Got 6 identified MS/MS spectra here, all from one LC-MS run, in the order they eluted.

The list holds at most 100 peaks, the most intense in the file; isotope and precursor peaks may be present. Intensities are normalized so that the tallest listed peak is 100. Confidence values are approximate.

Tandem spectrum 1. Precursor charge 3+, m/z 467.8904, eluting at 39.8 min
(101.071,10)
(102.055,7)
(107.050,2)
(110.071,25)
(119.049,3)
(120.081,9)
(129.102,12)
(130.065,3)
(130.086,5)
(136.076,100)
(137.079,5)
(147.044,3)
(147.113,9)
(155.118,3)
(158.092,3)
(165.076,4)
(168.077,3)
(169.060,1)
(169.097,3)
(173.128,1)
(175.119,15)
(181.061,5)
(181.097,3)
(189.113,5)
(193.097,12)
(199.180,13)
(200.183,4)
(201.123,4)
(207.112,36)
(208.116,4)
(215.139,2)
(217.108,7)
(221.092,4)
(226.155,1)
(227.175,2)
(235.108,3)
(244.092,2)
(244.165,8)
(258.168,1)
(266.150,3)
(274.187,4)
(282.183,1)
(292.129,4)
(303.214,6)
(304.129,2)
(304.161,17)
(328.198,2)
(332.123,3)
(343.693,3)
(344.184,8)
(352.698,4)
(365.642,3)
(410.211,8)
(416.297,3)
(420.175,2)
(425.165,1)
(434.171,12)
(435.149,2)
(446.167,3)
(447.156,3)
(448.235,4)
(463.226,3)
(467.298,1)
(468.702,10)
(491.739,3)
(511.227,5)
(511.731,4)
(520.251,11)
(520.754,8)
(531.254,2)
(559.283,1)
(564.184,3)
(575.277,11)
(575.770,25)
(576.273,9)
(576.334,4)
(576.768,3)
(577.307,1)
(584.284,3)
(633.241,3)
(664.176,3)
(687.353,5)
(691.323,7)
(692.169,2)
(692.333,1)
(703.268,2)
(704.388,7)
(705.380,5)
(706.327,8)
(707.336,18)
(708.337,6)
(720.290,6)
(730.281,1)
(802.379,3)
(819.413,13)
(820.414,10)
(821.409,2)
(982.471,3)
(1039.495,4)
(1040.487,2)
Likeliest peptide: AYQGYDQC[+57.0215]LRK
Estimated probability: 99%
Elemental formula: C60H92N18O19S | Bond coverage: 9 of 10 | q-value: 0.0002 | Order taken from the database: A1-Y2
Explained peaks: 147.11 is y1, 303.21 is y2, 416.30 is y3, 576.33 is y4, 704.39 is y5, 352.70 is y5^2, 819.41 is y6, 410.21 is y6^2, 982.47 is y7, 491.74 is y7^2, 1039.50 is y8, 520.25 is y8^2, 584.28 is y9^2, 235.11 is b2, 129.10 is y1-18, 130.09 is y1-17, 687.35 is y5-17, 344.18 is y5-17^2, 575.28 is y9-18^2, 575.77 is y9-17^2, 207.11 is a2, 193.10 is GY-28 internal, 221.09 is GY internal, 244.09 is DQ internal, 292.13 is YQ internal, 101.07 is imm. Q, 136.08 is imm. Y, 137.08 is imm. Y isotope, 208.12 is a2 isotope, 520.75 is y8^2 isotope, 576.27 is y9-17^2 isotope, 820.41 is y6 isotope

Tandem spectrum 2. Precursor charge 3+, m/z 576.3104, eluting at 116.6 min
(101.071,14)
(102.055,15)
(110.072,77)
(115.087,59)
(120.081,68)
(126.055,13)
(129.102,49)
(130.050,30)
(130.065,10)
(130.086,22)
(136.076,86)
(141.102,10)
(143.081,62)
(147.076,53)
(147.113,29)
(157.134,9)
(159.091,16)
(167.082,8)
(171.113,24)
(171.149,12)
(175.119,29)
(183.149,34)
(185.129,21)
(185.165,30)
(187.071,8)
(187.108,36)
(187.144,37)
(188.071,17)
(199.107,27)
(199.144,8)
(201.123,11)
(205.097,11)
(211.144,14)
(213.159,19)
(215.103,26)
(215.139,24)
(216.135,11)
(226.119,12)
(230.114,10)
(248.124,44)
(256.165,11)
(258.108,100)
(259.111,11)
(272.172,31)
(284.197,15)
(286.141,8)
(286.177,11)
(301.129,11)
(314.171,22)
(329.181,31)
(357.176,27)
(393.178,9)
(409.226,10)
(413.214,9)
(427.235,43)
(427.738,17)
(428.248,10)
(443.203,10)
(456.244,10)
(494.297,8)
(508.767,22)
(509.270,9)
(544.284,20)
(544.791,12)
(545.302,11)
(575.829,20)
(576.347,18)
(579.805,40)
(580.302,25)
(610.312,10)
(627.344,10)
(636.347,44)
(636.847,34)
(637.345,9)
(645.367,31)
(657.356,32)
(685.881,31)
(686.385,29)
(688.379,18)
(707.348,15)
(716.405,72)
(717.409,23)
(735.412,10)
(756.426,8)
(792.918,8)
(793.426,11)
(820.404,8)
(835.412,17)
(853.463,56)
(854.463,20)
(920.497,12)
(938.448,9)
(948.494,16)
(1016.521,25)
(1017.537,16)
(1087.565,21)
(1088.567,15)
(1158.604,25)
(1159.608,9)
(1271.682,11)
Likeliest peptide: AADVVLAAYHASQAALR
Estimated probability: 99%
Elemental formula: C76H123N23O23 | Bond coverage: 11 of 16 | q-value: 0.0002 | Species: Aedes aegypti | Order taken from the database: S12-L16
Explained peaks: 175.12 is y1, 645.37 is y6, 716.41 is y7, 853.46 is y8, 427.24 is y8^2, 1016.52 is y9, 508.77 is y9^2, 1087.57 is y10, 544.28 is y10^2, 1158.60 is y11, 579.81 is y11^2, 1271.68 is y12, 636.35 is y12^2, 685.88 is y13^2, 735.41 is y14^2, 143.08 is b2, 258.11 is b3, 357.18 is b4, 456.24 is b5, 627.34 is y12-18^2, 115.09 is a2, 230.11 is a3, 329.18 is a4, 428.25 is a5, 157.13 is LA-28 internal, 171.15 is VV-28 internal, 185.13 is LA internal, 185.17 is VL-28 internal, 187.07 is AD internal, 187.11 is DV-28 internal, 199.14 is VV internal, 213.16 is VL internal, 215.10 is DV internal, 256.17 is LAA internal, 284.20 is VLA internal, 286.14 is ADV internal, 301.13 is YH internal, 314.17 is DVV internal, 443.20 is AAYH internal, 101.07 is imm. Q, 110.07 is imm. H, 136.08 is imm. Y, 259.11 is b3 isotope, 427.74 is y8^2 isotope, 509.27 is y9^2 isotope, 544.79 is y10^2 isotope, 580.30 is y11^2 isotope, 636.85 is y12^2 isotope, 637.35 is y12^2 2nd isotope, 686.39 is y13^2 isotope, 717.41 is y7 isotope, 854.46 is y8 isotope, 1088.57 is y10 isotope, 1159.61 is y11 isotope

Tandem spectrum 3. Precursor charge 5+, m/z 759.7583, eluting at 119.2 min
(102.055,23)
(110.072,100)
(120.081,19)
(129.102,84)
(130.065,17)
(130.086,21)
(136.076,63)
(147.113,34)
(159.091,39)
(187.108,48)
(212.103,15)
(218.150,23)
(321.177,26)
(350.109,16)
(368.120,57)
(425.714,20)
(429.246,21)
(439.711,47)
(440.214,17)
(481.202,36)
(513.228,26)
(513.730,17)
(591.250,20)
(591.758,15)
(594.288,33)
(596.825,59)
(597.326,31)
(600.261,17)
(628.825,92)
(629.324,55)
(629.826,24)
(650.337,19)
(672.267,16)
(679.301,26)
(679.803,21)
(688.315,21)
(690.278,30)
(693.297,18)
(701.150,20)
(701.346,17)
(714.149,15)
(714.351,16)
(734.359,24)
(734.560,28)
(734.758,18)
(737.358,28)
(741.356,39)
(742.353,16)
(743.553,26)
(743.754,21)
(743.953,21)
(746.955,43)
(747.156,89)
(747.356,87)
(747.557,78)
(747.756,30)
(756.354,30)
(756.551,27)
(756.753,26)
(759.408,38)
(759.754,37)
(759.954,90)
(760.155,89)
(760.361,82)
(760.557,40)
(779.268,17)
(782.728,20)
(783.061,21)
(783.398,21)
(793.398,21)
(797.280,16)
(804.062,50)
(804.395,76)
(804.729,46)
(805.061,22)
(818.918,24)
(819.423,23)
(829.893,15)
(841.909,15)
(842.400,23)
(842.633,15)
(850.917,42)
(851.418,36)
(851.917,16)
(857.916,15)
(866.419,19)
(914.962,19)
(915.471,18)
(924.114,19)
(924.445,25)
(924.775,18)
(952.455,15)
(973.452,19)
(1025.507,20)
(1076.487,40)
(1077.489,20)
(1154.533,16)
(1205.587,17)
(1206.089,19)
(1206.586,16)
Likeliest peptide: DDHLLFHM[+15.9949]SSWPYTGYKDITDM[+15.9949]RPIAENPNAK
Estimated probability: 99%
Elemental formula: C168H248N44O53S2 | Bond coverage: 15 of 31 | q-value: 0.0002 | Order taken from the database: D1-H3, P12-Y16, I19-D21, M22-N28, P29-N30
Explained peaks: 147.11 is y1, 218.15 is y2, 429.25 is y4, 628.83 is y11^2, 793.40 is y14^2, 850.92 is y15^2, 914.96 is y16^2, 1205.59 is y21^2, 804.06 is y21^3, 924.11 is y24^3, 368.12 is b3, 481.20 is b4, 594.29 is b5, 741.36 is b6, 439.71 is b7^2, 513.23 is b8^2, 600.26 is b10^2, 693.30 is b11^2, 129.10 is y1-18, 130.09 is y1-17, 596.83 is y11-64^2, 818.92 is y15-64^2, 841.91 is y15-18^2, 842.40 is y15-17^2, 350.11 is b3-18, 591.25 is b10-18^2, 746.96 is precursor-64^5, 756.35 is precursor-17^5, 759.75 is precursor^5, 212.10 is NP internal, 102.06 is imm. E, 110.07 is imm. H, 120.08 is imm. F, 136.08 is imm. Y, 159.09 is imm. W, 440.21 is b7^2 isotope, 513.73 is b8^2 isotope, 597.33 is y11-64^2 isotope, 629.32 is y11^2 isotope, 629.83 is y11^2 2nd isotope, 742.35 is b6 isotope, 747.16 is precursor-64^5 isotope, 747.36 is precursor-64^5 2nd isotope, 747.56 is precursor-64^5 3rd isotope, 756.55 is precursor-17^5 isotope, 756.75 is precursor-17^5 2nd isotope, 759.95 is precursor^5 isotope, 760.16 is precursor^5 2nd isotope, 760.36 is precursor^5 3rd isotope, 804.40 is y21^3 isotope, 804.73 is y21^3 2nd isotope, 805.06 is y21^3 3rd isotope, 819.42 is y15-64^2 isotope, 851.42 is y15^2 isotope, 851.92 is y15^2 2nd isotope, 915.47 is y16^2 isotope, 924.45 is y24^3 isotope, 924.78 is y24^3 2nd isotope, 1206.09 is y21^2 isotope, 1206.59 is y21^2 2nd isotope

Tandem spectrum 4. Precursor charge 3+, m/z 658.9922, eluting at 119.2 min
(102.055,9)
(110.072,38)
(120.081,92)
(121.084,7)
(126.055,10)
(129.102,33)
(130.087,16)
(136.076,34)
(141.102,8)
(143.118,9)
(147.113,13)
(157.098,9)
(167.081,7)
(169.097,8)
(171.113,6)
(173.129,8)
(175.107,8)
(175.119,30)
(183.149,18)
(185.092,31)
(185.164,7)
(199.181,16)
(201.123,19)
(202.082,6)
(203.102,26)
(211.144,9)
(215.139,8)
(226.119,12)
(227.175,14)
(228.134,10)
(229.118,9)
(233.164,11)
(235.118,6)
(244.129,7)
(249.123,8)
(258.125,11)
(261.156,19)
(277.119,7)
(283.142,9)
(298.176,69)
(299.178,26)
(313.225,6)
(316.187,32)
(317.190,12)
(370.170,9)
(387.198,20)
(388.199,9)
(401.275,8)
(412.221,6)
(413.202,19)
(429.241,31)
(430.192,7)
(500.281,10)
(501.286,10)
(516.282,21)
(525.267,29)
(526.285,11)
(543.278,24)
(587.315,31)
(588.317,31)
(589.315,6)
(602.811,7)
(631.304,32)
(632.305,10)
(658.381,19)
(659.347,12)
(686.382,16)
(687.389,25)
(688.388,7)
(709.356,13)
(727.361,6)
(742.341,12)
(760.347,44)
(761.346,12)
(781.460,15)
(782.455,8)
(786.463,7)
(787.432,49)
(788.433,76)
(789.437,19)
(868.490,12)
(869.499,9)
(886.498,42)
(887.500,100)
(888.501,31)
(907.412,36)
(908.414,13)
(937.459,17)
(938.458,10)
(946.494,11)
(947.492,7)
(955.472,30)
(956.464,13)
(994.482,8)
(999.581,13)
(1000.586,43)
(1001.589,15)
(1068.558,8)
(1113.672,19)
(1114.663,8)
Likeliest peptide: EGDKIPSIDLFEDSPANK
Estimated probability: 99%
Elemental formula: C86H135N21O32 | Bond coverage: 11 of 17 | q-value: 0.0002 | Order taken from the database: E1-K4, P6-S7, I8-D9, P15-A16
Explained peaks: 147.11 is y1, 261.16 is y2, 429.24 is y4, 516.28 is y5, 631.30 is y6, 760.35 is y7, 907.41 is y8, 430.19 is b4, 543.28 is b5, 727.36 is b7, 955.47 is b9, 1068.56 is b10, 129.10 is y1-18, 130.09 is y1-17, 244.13 is y2-17, 412.22 is y4-17, 742.34 is y7-18, 525.27 is b5-18, 709.36 is b7-18, 937.46 is b9-18, 102.06 is a1, 283.14 is PAN internal, 298.18 is IPS internal, 370.17 is SPAN internal, 413.20 is PSID internal, 526.29 is PSIDL internal, 120.08 is imm. F, 121.08 is imm. F isotope, 299.18 is IPS internal isotope, 632.31 is y6 isotope, 761.35 is y7 isotope, 908.41 is y8 isotope, 938.46 is b9-18 isotope
Probable second peptide in the scan: TTLIVTVSLPDR [z=2] - 175.12 is y1, 203.10 is b2, 316.19 is b3, 387.20 is y3, 500.28 is y4, 587.32 is y5, 686.38 is y6, 787.43 is y7, 886.50 is y8, 999.58 is y9

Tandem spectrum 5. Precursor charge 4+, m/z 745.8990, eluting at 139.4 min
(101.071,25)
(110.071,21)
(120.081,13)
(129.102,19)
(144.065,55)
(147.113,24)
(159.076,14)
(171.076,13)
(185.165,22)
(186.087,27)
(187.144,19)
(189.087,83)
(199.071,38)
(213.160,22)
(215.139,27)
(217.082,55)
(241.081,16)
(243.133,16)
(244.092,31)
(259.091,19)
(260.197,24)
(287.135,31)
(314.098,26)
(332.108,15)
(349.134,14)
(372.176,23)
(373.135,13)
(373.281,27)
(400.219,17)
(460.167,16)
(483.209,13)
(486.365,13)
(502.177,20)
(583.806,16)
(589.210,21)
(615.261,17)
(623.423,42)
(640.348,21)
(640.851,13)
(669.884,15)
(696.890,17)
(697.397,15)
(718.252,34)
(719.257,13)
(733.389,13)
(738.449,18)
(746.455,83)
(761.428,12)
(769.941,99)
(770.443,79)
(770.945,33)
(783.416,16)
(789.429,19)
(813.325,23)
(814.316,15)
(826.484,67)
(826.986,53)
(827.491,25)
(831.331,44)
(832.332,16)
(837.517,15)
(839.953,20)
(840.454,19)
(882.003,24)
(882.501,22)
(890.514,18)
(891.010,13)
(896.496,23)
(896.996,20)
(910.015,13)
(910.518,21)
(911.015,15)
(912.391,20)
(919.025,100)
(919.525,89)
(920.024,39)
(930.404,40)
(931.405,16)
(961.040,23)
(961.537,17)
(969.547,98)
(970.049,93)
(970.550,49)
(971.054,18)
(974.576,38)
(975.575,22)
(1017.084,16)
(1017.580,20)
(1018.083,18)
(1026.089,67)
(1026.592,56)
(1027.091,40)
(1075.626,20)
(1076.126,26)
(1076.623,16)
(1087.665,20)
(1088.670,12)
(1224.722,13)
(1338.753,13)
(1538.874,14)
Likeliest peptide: DTDQEELVLTGQISLNHLHVDHLLLK
Estimated probability: 99%
Elemental formula: C131H214N36O43 | Bond coverage: 23 of 25 | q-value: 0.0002 | Species: Aedes aegypti | Order taken from the database: D1-T2, S14-L15
Explained peaks: 147.11 is y1, 260.20 is y2, 373.28 is y3, 187.14 is y3^2, 486.37 is y4, 623.42 is y5, 738.45 is y6, 837.52 is y7, 974.58 is y8, 1087.67 is y9, 1224.72 is y10, 1338.75 is y11, 669.88 is y11^2, 1538.87 is y13, 769.94 is y13^2, 826.48 is y14^2, 890.51 is y15^2, 919.03 is y16^2, 969.55 is y17^2, 1026.09 is y18^2, 1075.63 is y19^2, 217.08 is b2, 332.11 is b3, 460.17 is b4, 589.21 is b5, 718.25 is b6, 831.33 is b7, 930.40 is b8, 129.10 is y1-18, 761.43 is y13-17^2, 882.00 is y15-17^2, 910.02 is y16-18^2, 910.52 is y16-17^2, 961.04 is y17-17^2, 1017.08 is y18-18^2, 199.07 is b2-18, 314.10 is b3-18, 813.33 is b7-18, 814.32 is b7-17, 912.39 is b8-18, 189.09 is a2, 159.08 is TG internal, 185.17 is LV-28 internal, 186.09 is GQ internal, 213.16 is LV internal, 215.14 is LT internal, 241.08 is EE-18 internal, 243.13 is EL internal, 244.09 is DQ internal, 259.09 is EE internal, 287.14 is TGQ internal, 372.18 is EEL internal, 373.14 is DQE internal, 400.22 is LTGQ internal, 502.18 is DQEE internal, 101.07 is imm. Q, 110.07 is imm. H, 719.26 is b6 isotope, 770.44 is y13^2 isotope, 770.95 is y13^2 2nd isotope, 826.99 is y14^2 isotope, 827.49 is y14^2 2nd isotope, 832.33 is b7 isotope, 882.50 is y15-17^2 isotope, 891.01 is y15^2 isotope, 911.02 is y16-17^2 isotope, 919.53 is y16^2 isotope, 920.02 is y16^2 2nd isotope, 931.41 is b8 isotope, 961.54 is y17-17^2 isotope, 970.05 is y17^2 isotope, 970.55 is y17^2 2nd isotope, 971.05 is y17^2 3rd isotope, 975.58 is y8 isotope, 1017.58 is y18-18^2 isotope, 1018.08 is y18-18^2 2nd isotope, 1026.59 is y18^2 isotope, 1027.09 is y18^2 2nd isotope, 1076.13 is y19^2 isotope, 1076.62 is y19^2 2nd isotope, 1088.67 is y9 isotope

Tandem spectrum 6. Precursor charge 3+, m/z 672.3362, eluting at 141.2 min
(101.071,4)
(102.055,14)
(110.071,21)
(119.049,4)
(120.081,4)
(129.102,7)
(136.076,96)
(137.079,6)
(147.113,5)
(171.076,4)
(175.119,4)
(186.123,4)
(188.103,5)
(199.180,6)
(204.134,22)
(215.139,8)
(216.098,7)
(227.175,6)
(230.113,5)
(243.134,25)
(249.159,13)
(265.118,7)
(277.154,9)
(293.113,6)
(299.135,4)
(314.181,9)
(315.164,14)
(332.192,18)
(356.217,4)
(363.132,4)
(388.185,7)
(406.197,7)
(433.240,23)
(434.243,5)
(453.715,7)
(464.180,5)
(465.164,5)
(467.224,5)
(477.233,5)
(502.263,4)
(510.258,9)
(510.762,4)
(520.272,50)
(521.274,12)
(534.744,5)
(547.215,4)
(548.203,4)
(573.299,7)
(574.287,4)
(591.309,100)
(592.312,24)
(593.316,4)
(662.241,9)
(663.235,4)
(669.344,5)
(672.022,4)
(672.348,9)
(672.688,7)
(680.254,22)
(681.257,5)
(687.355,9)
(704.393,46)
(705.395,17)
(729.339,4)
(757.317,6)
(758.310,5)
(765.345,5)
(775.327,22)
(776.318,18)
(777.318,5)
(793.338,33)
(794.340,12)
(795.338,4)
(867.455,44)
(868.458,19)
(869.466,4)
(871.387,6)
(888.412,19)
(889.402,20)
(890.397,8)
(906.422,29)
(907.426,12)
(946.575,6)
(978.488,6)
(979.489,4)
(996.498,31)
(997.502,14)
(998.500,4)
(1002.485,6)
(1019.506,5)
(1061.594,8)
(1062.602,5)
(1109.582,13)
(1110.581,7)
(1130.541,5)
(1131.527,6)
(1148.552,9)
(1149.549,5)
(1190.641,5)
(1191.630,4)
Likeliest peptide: NTM[+15.9949]TTDILLEYLASTQGK
Estimated probability: 99%
Elemental formula: C86H143N21O32S | Bond coverage: 15 of 17 | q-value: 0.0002 | Species: Aedes aegypti | Order taken from the database: N1-T2, T5-D6
Explained peaks: 147.11 is y1, 204.13 is y2, 332.19 is y3, 433.24 is y4, 520.27 is y5, 591.31 is y6, 704.39 is y7, 867.46 is y8, 996.50 is y9, 1109.58 is y10, 216.10 is b2, 363.13 is b3, 464.18 is b4, 680.25 is b6, 793.34 is b7, 906.42 is b8, 1019.51 is b9, 1148.55 is b10, 129.10 is y1-18, 186.12 is y2-18, 314.18 is y3-18, 315.16 is y3-17, 502.26 is y5-18, 573.30 is y6-18, 574.29 is y6-17, 978.49 is y9-18, 299.14 is b3-64, 547.22 is b5-18, 548.20 is b5-17, 662.24 is b6-18, 729.34 is b7-64, 775.33 is b7-18, 776.32 is b7-17, 888.41 is b8-18, 889.40 is b8-17, 1002.49 is b9-17, 1130.54 is b10-18, 1131.53 is b10-17, 188.10 is a2, 765.35 is a7, 199.18 is IL-28 internal, 215.14 is LE-28 internal, 227.18 is IL internal, 230.11 is TQ internal, 243.13 is LE internal, 249.16 is YL-28 internal, 265.12 is EY-28 internal, 277.15 is YL internal, 293.11 is EY internal, 356.22 is LLE internal, 388.19 is ASTQ internal, 406.20 is LEY internal, 465.16 is M[+15.9949]TTD internal, 477.23 is EYLA internal, 101.07 is imm. Q, 102.06 is imm. E, 136.08 is imm. Y, 137.08 is imm. Y isotope, 434.24 is y4 isotope, 521.27 is y5 isotope, 592.31 is y6 isotope, 593.32 is y6 2nd isotope, 681.26 is b6 isotope, 705.40 is y7 isotope, 777.32 is b7-17 isotope, 794.34 is b7 isotope, 795.34 is b7 2nd isotope, 868.46 is y8 isotope, 869.47 is y8 2nd isotope, 907.43 is b8 isotope, 979.49 is y9-18 isotope, 997.50 is y9 isotope, 998.50 is y9 2nd isotope, 1110.58 is y10 isotope, 1149.55 is b10 isotope

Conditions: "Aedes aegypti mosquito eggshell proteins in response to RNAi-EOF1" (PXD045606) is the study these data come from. The sample was obtained from Aedes aegypti aegypti. Digestion was done with trypsin. Spectra were acquired on Q Exactive Plus.